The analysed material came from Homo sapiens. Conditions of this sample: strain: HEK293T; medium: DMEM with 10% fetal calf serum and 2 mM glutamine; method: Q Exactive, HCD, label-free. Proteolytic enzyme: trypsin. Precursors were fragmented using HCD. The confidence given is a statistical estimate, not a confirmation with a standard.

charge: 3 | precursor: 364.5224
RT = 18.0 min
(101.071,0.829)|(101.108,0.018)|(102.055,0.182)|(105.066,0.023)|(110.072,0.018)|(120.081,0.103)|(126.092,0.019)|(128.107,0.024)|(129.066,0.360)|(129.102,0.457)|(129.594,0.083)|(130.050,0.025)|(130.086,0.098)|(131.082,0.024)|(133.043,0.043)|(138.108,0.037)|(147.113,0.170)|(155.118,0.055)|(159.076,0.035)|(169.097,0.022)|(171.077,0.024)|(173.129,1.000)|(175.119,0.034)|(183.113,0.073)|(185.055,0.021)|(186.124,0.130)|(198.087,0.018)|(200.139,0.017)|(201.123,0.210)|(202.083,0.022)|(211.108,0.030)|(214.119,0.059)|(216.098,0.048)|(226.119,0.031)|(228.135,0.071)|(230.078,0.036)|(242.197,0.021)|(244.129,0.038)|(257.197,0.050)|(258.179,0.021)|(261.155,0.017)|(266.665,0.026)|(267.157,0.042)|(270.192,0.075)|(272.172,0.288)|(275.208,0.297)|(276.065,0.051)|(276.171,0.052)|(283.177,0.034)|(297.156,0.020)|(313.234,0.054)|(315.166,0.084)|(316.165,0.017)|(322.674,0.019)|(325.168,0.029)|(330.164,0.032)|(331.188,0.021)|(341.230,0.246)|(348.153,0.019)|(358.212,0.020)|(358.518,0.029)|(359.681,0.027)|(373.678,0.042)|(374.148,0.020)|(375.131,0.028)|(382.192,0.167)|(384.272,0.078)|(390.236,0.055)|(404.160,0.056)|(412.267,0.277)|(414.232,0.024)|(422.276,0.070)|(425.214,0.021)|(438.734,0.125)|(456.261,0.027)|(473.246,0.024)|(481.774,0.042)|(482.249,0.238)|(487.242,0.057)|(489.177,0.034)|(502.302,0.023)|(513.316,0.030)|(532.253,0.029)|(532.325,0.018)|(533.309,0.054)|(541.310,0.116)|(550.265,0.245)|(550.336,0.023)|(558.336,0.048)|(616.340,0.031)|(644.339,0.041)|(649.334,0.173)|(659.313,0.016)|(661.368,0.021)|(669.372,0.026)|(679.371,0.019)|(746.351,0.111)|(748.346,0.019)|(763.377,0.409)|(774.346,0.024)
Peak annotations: 101.071 a2 | 101.108 imm K | 129.066 b2 | 129.102 y1-H2O | 129.594 y2-NH3²⁺ | 130.086 y1-NH3 | 131.082 AS-CO internal | 133.043 imm C(cam) | 138.108 y2²⁺ | 147.113 y1 | 159.076 AS internal | 173.129 SL-CO internal | 183.113 SL-H2O internal | 186.124 NV-CO internal | 198.087 b3-H2O | 200.139 LN-CO internal | 201.123 SL internal | 214.119 NV internal | 216.098 b3 | 228.135 LN internal | 244.129 DK internal | 257.197 y2-H2O | 258.179 y2-NH3 | 275.208 y2 | 276.065 C(+57.02)D internal | 297.156 SLN-H2O internal | 315.166 SLN internal | 316.165 y5-H2O²⁺ | 325.168 y5²⁺ | 358.518 prec-H2O³⁺ | 373.678 y6-NH3²⁺ | 374.148 NVC(+57.02) internal | 375.131 VC(+57.02)D internal | 382.192 y6²⁺ | 390.236 y3 | 404.160 C(+57.02)DK internal | 414.232 SLNV internal | 425.214 b5-H2O | 438.734 y7²⁺ | 473.246 y8-H2O²⁺ | 482.249 y8²⁺ | 489.177 NVC(+57.02)D internal | 532.253 y4-H2O | 550.265 y4 | 649.334 y5 | 746.351 y6-NH3 | 763.377 y6
Best match: GASLNVC(+57.02)DKK
Certainty: high, 99%
Modifications: carbamidomethylation on C7; Chemical formula: C44H78N14O16S; Calculated monoisotopic mass: 1090.5441 Da; Cleavages seen: 8 of 9; Neutral mass: 1090.545 Da